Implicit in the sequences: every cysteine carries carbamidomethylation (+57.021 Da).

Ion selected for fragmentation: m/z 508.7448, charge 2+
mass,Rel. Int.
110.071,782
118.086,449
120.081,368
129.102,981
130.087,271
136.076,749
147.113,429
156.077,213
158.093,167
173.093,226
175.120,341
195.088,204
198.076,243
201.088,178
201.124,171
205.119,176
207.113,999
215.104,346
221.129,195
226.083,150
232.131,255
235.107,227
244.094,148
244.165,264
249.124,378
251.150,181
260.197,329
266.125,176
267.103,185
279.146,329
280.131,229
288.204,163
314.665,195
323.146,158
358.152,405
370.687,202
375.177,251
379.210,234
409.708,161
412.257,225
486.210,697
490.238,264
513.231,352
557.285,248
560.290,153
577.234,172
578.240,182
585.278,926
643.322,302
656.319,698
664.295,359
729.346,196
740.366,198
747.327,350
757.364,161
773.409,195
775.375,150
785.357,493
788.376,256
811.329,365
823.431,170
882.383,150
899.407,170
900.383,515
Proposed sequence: YGHQVAENV
Posterior probability: 99%
Modified residues: none
Elemental formula: C44H65N13O15
Calculated monoisotopic mass: 1015.4723 Da
Matched intensity: 33%
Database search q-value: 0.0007
Termini: one end was not made by the enzyme
Residues whose order the peaks leave open: Y1-H3
Peak assignments: 110.07 imm. H | 118.09 y1 | 136.08 imm. Y | 215.10 y2-NH3 | 232.13 y2 | 323.15 internal-GHQ | 358.15 b3 | 486.21 b4 | 557.29 a5 | 585.28 b5 | 656.32 b6 | 757.36 a7 | 785.36 b7 | 882.38 b8-NH3 | 899.41 b8

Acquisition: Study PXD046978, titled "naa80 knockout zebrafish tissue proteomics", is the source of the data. organism=Danio rerio. Sample details: material: gut; genotype: wild type. The protease used was trypsin. Instrument used: Orbitrap Exploris 480. Fragmentation used: HCD.